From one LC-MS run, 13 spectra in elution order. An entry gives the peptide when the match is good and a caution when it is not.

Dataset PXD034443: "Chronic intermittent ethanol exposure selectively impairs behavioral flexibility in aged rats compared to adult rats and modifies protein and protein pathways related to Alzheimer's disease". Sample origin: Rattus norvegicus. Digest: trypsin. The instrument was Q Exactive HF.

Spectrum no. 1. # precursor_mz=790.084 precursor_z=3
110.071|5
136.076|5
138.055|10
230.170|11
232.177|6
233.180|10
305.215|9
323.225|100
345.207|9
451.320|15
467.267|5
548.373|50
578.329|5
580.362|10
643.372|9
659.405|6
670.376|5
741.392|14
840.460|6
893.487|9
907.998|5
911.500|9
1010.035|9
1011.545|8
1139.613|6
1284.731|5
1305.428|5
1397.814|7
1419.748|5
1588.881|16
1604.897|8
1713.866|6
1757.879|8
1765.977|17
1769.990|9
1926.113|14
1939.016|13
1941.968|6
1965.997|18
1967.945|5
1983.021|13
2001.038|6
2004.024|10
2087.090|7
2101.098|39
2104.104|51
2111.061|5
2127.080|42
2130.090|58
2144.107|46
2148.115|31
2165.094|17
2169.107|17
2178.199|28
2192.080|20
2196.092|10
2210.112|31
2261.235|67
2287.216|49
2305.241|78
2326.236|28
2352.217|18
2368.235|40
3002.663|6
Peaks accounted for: none made
Proposed sequence: no confident match

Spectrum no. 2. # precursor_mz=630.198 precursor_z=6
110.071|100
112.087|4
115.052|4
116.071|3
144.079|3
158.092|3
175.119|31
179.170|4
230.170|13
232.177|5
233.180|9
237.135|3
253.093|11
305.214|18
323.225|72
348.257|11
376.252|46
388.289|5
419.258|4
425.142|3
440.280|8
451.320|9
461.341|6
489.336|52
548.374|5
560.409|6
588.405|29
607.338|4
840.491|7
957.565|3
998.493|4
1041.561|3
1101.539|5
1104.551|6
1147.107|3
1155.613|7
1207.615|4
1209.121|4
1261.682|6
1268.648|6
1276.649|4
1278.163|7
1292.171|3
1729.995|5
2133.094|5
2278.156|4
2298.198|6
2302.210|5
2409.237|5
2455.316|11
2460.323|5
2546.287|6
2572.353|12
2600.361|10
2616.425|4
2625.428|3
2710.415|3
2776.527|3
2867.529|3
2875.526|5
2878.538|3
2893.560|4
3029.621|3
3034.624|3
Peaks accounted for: none made
Proposed sequence: unknown

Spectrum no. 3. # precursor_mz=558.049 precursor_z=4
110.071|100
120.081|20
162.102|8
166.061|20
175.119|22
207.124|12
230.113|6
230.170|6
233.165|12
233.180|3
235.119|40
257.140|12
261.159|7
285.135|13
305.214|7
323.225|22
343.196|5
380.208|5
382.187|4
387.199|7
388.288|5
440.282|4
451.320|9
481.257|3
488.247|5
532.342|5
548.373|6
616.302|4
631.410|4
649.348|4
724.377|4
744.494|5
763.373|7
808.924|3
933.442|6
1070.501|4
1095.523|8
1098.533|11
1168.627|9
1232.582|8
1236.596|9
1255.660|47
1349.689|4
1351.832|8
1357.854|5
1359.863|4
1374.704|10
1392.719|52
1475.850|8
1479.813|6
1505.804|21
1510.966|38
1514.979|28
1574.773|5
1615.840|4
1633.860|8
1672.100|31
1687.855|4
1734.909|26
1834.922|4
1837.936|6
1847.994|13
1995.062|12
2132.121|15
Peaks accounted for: none made
Proposed sequence: not identified

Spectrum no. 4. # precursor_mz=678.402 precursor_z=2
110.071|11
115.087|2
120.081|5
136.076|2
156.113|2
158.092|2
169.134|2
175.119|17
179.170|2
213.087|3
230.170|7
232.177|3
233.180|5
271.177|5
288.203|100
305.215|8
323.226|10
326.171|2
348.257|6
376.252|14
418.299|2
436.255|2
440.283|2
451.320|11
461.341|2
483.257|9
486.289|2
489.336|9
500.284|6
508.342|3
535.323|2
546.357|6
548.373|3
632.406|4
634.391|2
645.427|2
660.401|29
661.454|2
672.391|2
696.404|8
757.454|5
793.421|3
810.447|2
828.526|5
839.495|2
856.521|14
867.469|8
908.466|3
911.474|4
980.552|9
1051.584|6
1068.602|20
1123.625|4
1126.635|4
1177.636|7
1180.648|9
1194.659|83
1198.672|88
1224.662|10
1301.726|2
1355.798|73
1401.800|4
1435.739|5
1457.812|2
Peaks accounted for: y1 (175.119); y2 (288.203); y4 (500.284); b1 (418.299); b5 (856.521); b7 (1068.602); y1-NH3 (158.092); y2-NH3 (271.177); y4-NH3 (483.257); y6-H2O (696.404); a5 (828.526); precursor (1355.798); int(PDL) (326.171); immonium H (110.071); whole tag (305.215)
Proposed sequence: [TMTpro]-LSHLTPDLR
ID confidence: 55%
Also possible: none of these - 45%

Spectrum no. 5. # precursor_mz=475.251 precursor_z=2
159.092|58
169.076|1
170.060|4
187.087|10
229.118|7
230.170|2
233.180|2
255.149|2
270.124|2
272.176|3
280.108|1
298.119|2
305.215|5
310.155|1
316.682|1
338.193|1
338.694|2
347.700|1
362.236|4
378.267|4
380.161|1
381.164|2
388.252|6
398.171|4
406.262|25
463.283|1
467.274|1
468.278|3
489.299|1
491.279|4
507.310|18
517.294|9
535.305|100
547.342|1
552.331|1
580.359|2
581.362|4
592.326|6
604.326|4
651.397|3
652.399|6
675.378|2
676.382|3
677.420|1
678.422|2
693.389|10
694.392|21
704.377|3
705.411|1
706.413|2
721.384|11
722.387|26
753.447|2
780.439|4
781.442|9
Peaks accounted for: none made
Proposed sequence: unknown

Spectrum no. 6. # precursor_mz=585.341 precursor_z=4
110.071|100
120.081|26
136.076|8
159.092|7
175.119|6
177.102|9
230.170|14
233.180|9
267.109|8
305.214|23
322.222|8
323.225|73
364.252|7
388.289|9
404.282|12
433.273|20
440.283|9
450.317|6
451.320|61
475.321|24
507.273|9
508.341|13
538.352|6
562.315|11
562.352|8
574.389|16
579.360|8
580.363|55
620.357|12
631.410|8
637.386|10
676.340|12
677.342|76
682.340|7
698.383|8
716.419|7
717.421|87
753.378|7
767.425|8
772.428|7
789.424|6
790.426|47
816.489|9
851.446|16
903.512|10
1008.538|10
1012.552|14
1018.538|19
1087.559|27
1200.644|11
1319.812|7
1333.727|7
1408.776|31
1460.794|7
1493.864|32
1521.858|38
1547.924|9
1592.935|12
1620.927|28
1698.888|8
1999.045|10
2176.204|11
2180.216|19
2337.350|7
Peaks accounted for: none made
Proposed sequence: unidentified

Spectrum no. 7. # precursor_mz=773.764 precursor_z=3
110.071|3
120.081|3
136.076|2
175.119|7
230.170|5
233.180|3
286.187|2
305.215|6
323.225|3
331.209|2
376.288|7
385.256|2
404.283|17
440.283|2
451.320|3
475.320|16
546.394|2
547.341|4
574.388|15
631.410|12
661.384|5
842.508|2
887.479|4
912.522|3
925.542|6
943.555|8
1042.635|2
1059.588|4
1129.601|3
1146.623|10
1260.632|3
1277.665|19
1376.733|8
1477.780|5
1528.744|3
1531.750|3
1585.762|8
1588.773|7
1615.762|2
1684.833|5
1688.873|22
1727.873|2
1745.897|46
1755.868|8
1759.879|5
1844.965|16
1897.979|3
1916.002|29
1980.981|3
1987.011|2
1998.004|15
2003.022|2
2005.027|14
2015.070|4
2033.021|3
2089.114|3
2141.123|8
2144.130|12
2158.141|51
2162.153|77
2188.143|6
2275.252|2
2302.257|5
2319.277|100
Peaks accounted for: none made
Proposed sequence: no peptide assigned

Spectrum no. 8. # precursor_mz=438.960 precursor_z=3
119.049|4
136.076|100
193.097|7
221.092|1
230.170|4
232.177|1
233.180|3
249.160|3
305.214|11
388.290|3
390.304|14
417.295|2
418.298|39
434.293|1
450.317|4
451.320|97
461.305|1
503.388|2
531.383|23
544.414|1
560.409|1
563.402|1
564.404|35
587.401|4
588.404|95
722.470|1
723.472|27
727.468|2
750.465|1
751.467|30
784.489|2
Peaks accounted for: none made
Proposed sequence: not identified

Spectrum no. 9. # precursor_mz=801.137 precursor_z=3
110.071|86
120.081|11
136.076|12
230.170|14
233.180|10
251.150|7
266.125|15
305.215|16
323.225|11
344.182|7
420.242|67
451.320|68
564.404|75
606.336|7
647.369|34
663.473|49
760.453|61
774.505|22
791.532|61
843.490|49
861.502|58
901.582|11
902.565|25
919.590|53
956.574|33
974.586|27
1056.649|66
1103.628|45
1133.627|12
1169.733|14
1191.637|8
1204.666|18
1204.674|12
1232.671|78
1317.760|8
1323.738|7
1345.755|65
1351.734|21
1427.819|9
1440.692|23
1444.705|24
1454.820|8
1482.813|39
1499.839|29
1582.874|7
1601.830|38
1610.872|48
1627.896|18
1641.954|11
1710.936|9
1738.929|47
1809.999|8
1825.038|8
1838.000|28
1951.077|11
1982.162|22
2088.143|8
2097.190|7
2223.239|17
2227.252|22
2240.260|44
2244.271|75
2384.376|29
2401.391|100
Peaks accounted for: none made
Proposed sequence: unknown

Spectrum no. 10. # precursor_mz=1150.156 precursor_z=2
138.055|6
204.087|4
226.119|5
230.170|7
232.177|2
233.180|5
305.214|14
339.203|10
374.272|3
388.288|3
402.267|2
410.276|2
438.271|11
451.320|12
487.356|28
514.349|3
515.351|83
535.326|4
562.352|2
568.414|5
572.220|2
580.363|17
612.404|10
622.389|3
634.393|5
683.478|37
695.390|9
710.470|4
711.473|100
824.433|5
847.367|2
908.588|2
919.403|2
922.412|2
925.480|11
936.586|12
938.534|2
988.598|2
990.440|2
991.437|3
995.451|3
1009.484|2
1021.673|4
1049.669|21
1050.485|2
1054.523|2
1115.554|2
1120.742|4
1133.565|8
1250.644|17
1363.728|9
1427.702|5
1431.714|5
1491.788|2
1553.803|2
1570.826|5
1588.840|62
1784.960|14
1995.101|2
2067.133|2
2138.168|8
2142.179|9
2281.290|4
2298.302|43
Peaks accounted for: none made
Proposed sequence: unidentified

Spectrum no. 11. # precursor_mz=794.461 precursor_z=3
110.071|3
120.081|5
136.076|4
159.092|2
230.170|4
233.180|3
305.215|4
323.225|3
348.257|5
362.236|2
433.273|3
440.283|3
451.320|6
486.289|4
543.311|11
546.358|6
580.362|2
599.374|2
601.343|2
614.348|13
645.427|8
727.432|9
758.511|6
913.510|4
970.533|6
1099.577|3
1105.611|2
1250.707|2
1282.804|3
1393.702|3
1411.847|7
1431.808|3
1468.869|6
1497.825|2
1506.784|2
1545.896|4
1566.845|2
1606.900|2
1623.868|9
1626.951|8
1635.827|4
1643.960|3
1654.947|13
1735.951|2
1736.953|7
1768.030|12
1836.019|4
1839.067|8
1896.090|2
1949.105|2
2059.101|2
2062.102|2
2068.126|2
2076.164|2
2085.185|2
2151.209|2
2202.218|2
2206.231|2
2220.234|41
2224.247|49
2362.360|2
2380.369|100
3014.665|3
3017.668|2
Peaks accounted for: none made
Proposed sequence: no peptide assigned

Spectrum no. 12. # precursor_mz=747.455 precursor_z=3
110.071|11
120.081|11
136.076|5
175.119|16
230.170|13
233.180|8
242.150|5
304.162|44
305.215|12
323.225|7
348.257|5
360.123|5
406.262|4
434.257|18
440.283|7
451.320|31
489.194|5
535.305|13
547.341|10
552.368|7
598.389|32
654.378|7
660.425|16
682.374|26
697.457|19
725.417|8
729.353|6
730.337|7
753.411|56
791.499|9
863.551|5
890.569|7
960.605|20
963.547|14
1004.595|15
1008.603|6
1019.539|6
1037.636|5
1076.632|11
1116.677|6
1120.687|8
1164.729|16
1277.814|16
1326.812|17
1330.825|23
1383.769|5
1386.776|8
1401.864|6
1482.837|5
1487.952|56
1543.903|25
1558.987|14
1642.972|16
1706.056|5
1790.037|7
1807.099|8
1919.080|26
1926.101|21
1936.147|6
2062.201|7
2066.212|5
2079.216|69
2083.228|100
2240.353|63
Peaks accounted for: none made
Proposed sequence: unidentified

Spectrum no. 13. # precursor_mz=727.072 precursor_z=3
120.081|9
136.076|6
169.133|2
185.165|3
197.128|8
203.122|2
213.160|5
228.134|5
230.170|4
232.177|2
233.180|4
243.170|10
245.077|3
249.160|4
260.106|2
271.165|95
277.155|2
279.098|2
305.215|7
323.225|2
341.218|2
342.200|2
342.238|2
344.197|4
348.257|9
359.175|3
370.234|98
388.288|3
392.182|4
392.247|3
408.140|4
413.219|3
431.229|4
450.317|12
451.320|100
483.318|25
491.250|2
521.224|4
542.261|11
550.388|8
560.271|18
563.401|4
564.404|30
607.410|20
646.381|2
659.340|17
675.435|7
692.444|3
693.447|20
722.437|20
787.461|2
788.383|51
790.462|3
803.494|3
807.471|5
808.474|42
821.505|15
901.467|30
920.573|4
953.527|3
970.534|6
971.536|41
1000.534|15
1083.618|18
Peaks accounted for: none made
Proposed sequence: unidentified